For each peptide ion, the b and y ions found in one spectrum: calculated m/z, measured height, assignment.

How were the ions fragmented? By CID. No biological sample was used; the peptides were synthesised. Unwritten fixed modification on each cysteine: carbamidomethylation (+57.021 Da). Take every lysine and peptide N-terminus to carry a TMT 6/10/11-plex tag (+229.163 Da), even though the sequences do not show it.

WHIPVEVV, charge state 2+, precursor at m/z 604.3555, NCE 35
217.155: 100 y2
346.197: 200 y3
382.226: 200 b4²⁺
416.250: 200 b1
431.760: 1700 b5²⁺
496.282: 7900 b6²⁺
542.318: 3899 y5
545.816: 9999 b7²⁺
553.308: 1000 b2
655.403: 400 y6
666.393: 7597 b3
792.461: 100 y7
862.514: 800 b5
991.556: 600 b6
1090.625: 200 b7

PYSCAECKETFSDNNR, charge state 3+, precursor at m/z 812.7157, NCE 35
376.670: 100 y6²⁺
403.205: 2500 y3
490.286: 400 b2
518.232: 200 y4
577.318: 200 b3
605.264: 300 y5
670.344: 200 y9²⁺
727.862: 600 b8²⁺
737.349: 600 b4
750.359: 900 y10²⁺
752.332: 400 y6
792.384: 1000 b9²⁺
842.907: 1100 b10²⁺
850.399: 300 y12²⁺
853.380: 900 y7
916.442: 1100 b11²⁺
930.414: 400 y13²⁺
937.429: 1100 b6
959.958: 400 b12²⁺
973.930: 500 y14²⁺
982.422: 500 y8
1017.471: 9999 b13²⁺
1055.462: 400 y15²⁺
1074.493: 700 b14²⁺
1097.459: 300 b7
1131.514: 1800 b15²⁺

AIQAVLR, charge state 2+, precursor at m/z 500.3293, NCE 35
175.119: 3401 y1
229.658: 1999 y4²⁺
288.203: 400 y2
301.207: 1600 b1
387.271: 400 y3
414.291: 1600 b2
458.309: 800 y4
542.350: 2099 b3
586.367: 1700 y5
613.387: 6298 b4
699.451: 2900 y6
712.456: 9999 b5
825.540: 5400 b6

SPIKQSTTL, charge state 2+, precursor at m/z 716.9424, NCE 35
233.150: 200 y2
317.202: 3300 b1
414.255: 200 b2
442.802: 2099 b4²⁺
453.777: 300 y6²⁺
506.831: 3601 b5²⁺
527.339: 900 b3
550.347: 3601 b6²⁺
558.845: 2500 y8²⁺
600.871: 7797 b7²⁺
651.395: 9501 b8²⁺
884.597: 1100 b4
906.546: 2500 y6
1012.656: 200 b5
1019.630: 300 y7
1099.688: 300 b6
1116.683: 9999 y8
1200.735: 400 b7

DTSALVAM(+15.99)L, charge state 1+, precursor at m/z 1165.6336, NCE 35
345.197: 200 b1
446.245: 300 b2
533.277: 1000 b3
604.314: 3000 b4
717.398: 6899 b5
816.466: 9999 b6
887.504: 7699 b7
1034.539: 2700 b8

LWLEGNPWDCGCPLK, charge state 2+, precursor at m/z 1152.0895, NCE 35
343.254: 900 b1
376.276: 1600 y1
489.360: 100 y2
529.334: 1999 b2
586.413: 3300 y3
642.418: 1999 b3
681.331: 300 y9²⁺
746.443: 600 y4
771.460: 3999 b4
803.465: 1100 y5
828.482: 1700 b5
942.525: 8598 b6
963.495: 9999 y6
980.966: 500 y14²⁺
1039.577: 400 b7
1078.522: 2400 y7
1225.657: 1000 b8
1264.602: 600 y8
1340.684: 7201 b9
1361.654: 8598 y9
1475.697: 1100 y10
1500.714: 500 b10
1532.719: 3601 y11
1557.736: 400 b11
1661.761: 1300 y12
1717.766: 1800 b12
1774.845: 900 y13
1927.903: 1000 b14
1960.925: 800 y14

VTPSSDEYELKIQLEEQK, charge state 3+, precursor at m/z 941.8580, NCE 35
329.239: 1700 b1
376.276: 1400 y1
430.286: 2500 b2
504.334: 1999 y2
614.371: 300 b4
633.377: 2500 y3
701.403: 300 b5
737.456: 1000 y8²⁺
762.419: 2800 y4
793.998: 4899 y9²⁺
816.430: 4299 b6
854.464: 8500 b11²⁺
858.519: 1000 y10²⁺
875.504: 3100 y5
911.006: 4699 b12²⁺
945.473: 700 b7
975.035: 5200 b13²⁺
1003.562: 2800 y6
1004.572: 7797 y12²⁺
1031.577: 2500 b14²⁺
1062.085: 600 y13²⁺
1096.099: 4099 b15²⁺
1105.601: 700 y14²⁺
1108.536: 600 b8
1116.646: 3401 y7
1149.117: 1000 y15²⁺
1160.620: 3501 b16²⁺
1197.644: 9999 y16²⁺
1224.649: 2099 b17²⁺
1237.579: 1899 b9
1248.168: 6699 y17²⁺
1350.663: 800 b10
1473.904: 600 y8
1586.988: 300 y9
1707.921: 200 b11
1821.005: 100 b12

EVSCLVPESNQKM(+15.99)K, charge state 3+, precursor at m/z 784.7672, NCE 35
605.355: 3999 y6²⁺
705.344: 1999 b4
718.403: 6000 y8²⁺
818.428: 3999 b5
915.495: 1999 b12²⁺
917.496: 9999 b6
948.010: 1999 y12²⁺
997.544: 1999 y13²⁺

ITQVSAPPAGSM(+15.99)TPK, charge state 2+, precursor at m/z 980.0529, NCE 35
343.254: 600 b1
376.276: 300 y1
444.302: 400 b2
473.328: 2500 y2
565.807: 500 y9²⁺
572.361: 1899 b3
574.376: 500 y3
601.326: 600 y10²⁺
644.842: 200 y11²⁺
671.429: 3100 b4
721.412: 300 y4
758.461: 2800 b5
808.444: 300 y5
829.498: 9999 b6
865.465: 700 y6
926.551: 800 b7
936.502: 200 y7
1033.555: 600 y8
1094.641: 500 b9
1130.608: 9198 y9
1151.662: 200 b10
1201.645: 900 y10
1238.694: 200 b11
1288.677: 1899 y11
1385.730: 200 b12
1387.745: 500 y12
1486.777: 900 b13
1515.804: 300 y13
1616.852: 600 y14

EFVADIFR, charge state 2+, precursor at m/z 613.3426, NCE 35
175.119: 300 y1
322.187: 200 y2
359.213: 800 b1
435.271: 7997 y3
506.281: 800 b2
550.298: 200 y4
605.350: 900 b3
621.336: 200 y5
676.387: 600 b4
720.404: 500 y6
791.414: 9999 b5
867.472: 1100 y7
904.498: 1600 b6
1051.566: 800 b7

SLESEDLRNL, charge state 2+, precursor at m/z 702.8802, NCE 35
317.202: 300 b1
402.246: 1100 y3
430.286: 300 b2
515.330: 8598 y4
559.329: 1000 b3
580.311: 1300 b8²⁺
630.357: 400 y5
637.333: 400 b9²⁺
646.361: 3601 b4
775.404: 600 b5
846.432: 700 y7
890.430: 9999 b6
975.474: 300 y8
1003.515: 300 b7
1088.558: 200 y9